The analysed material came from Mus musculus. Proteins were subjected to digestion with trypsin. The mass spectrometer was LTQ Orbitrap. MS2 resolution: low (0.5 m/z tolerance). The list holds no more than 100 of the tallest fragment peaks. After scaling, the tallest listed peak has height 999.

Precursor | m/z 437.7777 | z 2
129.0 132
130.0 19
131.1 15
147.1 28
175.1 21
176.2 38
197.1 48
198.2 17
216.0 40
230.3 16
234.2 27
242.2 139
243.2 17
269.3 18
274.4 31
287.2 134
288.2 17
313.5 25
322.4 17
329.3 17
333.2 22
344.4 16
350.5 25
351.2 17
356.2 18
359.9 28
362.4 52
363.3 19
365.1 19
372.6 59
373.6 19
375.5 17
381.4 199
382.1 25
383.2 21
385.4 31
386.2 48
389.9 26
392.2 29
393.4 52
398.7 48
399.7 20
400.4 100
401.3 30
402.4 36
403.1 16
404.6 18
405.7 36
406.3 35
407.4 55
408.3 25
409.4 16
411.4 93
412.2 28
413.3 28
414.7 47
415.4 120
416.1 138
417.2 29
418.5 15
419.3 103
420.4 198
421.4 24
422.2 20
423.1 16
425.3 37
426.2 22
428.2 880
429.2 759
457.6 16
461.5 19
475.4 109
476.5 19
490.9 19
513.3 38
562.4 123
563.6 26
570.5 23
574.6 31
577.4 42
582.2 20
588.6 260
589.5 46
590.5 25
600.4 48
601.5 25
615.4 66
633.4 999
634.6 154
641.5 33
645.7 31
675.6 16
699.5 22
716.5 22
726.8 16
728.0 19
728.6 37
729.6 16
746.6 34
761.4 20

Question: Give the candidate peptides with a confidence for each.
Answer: [Carbamidomethyl]-TQIISKK
Estimated confidence: 85%
Also possible: LKATQVSK 5%
The fragments do not clearly separate these candidates.

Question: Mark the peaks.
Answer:
- 287.2: b2
- 362.4: y3
- 363.3: y3 13C
- 400.4: b3
- 401.3: b3 13C
- 475.4: y4
- 476.5: y4 13C
- 570.5: y5-H2O
- 588.6: y5
- 589.5: y5 13C
- 600.4: b5
- 601.5: b5 13C
- 699.5: y6-NH3
- 716.5: y6
- 728.6: b6
- 729.6: b6 13C

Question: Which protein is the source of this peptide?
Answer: 26S proteasome non-ATPase regulatory subunit 12 (Psmd12, Q9D8W5), residues 202 to 208.